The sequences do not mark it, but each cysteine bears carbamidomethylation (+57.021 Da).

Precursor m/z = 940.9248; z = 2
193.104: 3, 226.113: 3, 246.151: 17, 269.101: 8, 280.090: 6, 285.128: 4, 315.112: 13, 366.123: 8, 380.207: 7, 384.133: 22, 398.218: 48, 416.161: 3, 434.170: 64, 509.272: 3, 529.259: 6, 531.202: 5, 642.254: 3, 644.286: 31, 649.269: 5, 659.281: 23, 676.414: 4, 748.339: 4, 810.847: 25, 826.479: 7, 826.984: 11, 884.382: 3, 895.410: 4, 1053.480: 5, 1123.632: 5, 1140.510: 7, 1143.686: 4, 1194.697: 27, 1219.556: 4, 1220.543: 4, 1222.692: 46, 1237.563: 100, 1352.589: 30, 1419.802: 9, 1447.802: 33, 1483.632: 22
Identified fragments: b3-18 (380.207), internal HMD (384.133), b3 (398.218), b4 (529.259), internal FHMD (531.202), b5 (644.286), y5 (649.269), y6 (748.339), y14^2 (810.847), y15^2 (884.382), y7 (895.410), y9 (1053.480), y10 (1140.510), y11-18 (1219.556), y11-17 (1220.543), y11 (1237.563), y12 (1352.589), y13 (1483.632)
Likeliest peptide: LFHMDPSGTFVQCDAR
Match confidence: very strong
Other candidates: none found
PTMs: only the fixed ones; Calculated monoisotopic mass: 1879.8345 Da; Explained intensity: 52%; Protein match: Proteasome subunit alpha type-5 (PSMA5, P28066); Location: 153-168

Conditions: Species sampled: Homo sapiens. The sample: run type: fraction series; strain: Hep3B; material: cells; health: hepatocellular carcinoma; method: Q Exactive, data-dependent LC-MS/MS; fraction: fraction 13. Fragmentation = HCD.